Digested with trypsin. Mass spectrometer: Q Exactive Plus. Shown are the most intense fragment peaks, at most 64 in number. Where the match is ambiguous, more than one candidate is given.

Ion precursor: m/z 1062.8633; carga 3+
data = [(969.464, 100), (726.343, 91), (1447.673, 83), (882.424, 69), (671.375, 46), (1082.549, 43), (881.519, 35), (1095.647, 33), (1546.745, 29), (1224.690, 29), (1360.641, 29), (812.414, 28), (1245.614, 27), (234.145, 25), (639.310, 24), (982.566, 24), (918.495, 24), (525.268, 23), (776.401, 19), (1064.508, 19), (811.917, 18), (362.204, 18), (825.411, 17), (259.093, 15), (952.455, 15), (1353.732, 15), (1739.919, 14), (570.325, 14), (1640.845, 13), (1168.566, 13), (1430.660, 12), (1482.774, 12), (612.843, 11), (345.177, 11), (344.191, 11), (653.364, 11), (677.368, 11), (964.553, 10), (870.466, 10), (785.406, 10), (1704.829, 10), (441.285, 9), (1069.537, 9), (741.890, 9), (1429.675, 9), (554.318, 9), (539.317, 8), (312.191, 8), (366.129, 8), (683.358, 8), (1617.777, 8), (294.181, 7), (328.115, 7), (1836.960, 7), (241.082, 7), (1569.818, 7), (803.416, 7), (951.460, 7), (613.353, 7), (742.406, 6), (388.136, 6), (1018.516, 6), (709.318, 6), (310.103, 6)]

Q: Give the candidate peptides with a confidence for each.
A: KVNVETPITLEEESAVSDYLSGVSNYQSK, 0.99

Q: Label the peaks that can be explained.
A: 234.145 is y2, 241.082 is internal EE-H2O, 259.093 is internal EE, 294.181 is internal TPI-H2O, 312.191 is internal TPI, 344.191 is y3-H2O, 345.177 is y3-NH3, 362.204 is y3, 366.129 is internal SDY, 388.136 is internal EEE, 441.285 is b4, 525.268 is y4, 539.317 is b10-H2O(2+), 554.318 is internal PITLE, 570.325 is b5, 612.843 is b11(2+), 639.310 is y5, 653.364 is b6-H2O, 671.375 is b6, 677.368 is b12(2+), 683.358 is internal PITLEE, 709.318 is y6-NH3, 726.343 is y6, 741.890 is b13(2+), 776.401 is b14-H2O(2+), 785.406 is b14(2+), 811.917 is b15-H2O(2+), 812.414 is b15-NH3(2+), 825.411 is y7, 870.466 is b16(2+), 881.519 is b8, 882.424 is y8, 951.460 is y9-H2O, 964.553 is b9-H2O, 969.464 is y9, 982.566 is b9, 1082.549 is y10, 1095.647 is b10, 1224.690 is b11, 1245.614 is y11, 1353.732 is b12, 1360.641 is y12, 1429.675 is y13-H2O, 1430.660 is y13-NH3, 1447.673 is y13, 1482.774 is b13, 1546.745 is y14, 1569.818 is b14, 1617.777 is y15, 1640.845 is b15, 1704.829 is y16, 1739.919 is b16

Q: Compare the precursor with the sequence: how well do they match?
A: The error is +2.0 ppm relative to the theoretical m/z of 1062.8611.

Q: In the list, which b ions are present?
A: b4, b5, b6, b8, b9, b10, b11, b12, b13, b14, b15 and b16.

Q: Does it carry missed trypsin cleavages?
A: Yes, 1: after K1.